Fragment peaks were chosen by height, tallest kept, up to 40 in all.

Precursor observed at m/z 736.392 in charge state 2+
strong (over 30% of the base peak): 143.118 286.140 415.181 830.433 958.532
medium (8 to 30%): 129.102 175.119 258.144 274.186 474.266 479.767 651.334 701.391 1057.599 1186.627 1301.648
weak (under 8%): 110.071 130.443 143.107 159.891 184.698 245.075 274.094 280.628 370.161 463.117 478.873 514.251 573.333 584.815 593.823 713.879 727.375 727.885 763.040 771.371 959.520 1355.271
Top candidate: (+57.02)-LDEVKEQVAEVR (prob. 0.90)
PTMs: carbamidomethylation on the N-terminus
Molecular formula: C62H106N18O23
Theoretical neutral mass: 1470.7678 Da
Share of listed intensity explained: 83%
Cleavages seen: 10 of 11
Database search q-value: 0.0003
Protein match: Apolipoprotein E (APOE, P02649)
Organism: Homo sapiens
Ions assigned:
* 175.119 = y1+
* 274.186 = y2+
* 474.266 = y4+
* 573.333 = y5+
* 701.391 = y6+
* 830.433 = y7+
* 958.532 = y8+
* 479.767 = y8++
* 1057.599 = y9+
* 1186.627 = y10+
* 593.823 = y10++
* 651.334 = y11++
* 286.140 = b2+
* 415.181 = b3+
* 514.251 = b4+
* 584.815 = y10-H2O++
* 143.118 = a1+
* 258.144 = a2+
* 727.375 = p-H2O++
* 245.075 = int. DE

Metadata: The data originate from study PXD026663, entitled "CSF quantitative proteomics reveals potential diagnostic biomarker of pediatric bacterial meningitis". Organism of origin: Homo sapiens. Recorded for this sample: material: cerebrospinal fluid. Enzyme used for proteolysis: trypsin. Instrument for these spectra: Q Exactive. These are deconvoluted peaks, so an ion of higher charge, the precursor included, can appear at its 1+ m/z.